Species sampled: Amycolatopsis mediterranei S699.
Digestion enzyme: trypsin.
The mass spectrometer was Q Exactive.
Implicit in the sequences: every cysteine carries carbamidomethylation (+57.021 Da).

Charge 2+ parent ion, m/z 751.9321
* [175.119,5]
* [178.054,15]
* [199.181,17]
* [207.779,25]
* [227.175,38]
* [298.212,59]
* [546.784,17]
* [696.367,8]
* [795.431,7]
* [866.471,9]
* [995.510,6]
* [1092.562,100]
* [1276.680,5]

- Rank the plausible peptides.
  1. LLALPEAVSGYLTR, 0.99

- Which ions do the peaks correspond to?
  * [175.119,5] [y1]
* [178.054,15] [?]
* [199.181,17] [a2]
* [207.779,25] [?]
* [227.175,38] [b2]
* [298.212,59] [b3]
* [546.784,17] [y10(2+)]
* [696.367,8] [y6]
* [795.431,7] [y7]
* [866.471,9] [y8]
* [995.510,6] [y9]
* [1092.562,100] [y10]
* [1276.680,5] [y12]

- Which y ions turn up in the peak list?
  y1, y6, y7, y8, y9, y10 and y12.